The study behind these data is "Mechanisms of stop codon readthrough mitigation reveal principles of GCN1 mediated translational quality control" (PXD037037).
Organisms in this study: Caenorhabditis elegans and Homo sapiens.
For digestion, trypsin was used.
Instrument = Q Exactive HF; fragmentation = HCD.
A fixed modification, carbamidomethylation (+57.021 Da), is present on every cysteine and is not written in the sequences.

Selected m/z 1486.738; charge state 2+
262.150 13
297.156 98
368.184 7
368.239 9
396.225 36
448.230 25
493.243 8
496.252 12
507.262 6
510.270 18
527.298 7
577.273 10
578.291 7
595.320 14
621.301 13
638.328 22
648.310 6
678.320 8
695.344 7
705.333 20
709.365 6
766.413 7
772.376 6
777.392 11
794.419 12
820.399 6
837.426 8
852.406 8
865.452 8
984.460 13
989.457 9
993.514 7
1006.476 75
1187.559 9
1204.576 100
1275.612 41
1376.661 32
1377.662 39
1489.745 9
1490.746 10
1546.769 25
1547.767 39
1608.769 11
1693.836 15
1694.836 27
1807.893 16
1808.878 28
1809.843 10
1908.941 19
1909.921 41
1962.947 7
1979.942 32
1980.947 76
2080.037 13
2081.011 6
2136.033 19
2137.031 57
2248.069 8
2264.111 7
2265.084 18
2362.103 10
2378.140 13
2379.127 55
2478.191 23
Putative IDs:
1) AQPAQVNQGVATNFGLTAPTPGFGAEWSR [99%]
PTMs: none
Calculated monoisotopic mass: 2971.4577 Da
Backbone bonds with an ion: 21 of 28
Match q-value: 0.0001
Source protein: NADH dehydrogenase [ubiquinone] 1 alpha subcomplex subunit 7 (ndua-7, O02267)
Protein's organism: Caenorhabditis elegans
Precursor neutral mass: 2971.461 Da
Peaks accounted for:
262.150: y2
297.156: b3
396.225: internal PAQV
448.230: y3
496.252: b5
510.270: internal PAQVN
577.273: y4
578.291: b6-NH3
595.320: b6
638.328: internal PAQVNQ
648.310: y5
705.333: y6
709.365: b7
820.399: b8-NH3
837.426: b8
852.406: y7
989.457: y9-NH3
993.514: b10
1006.476: y9
1187.559: y11-NH3
1204.576: y11
1275.612: y12
1376.661: y13
1377.662: y13 M+1
1489.745: y14
1490.746: y14 M+1
1546.769: y15
1547.767: y15 M+1
1693.836: y16
1694.836: y16 M+1
1807.893: y17
1908.941: y18
1962.947: y19-NH3
2264.111: y22
2378.140: y23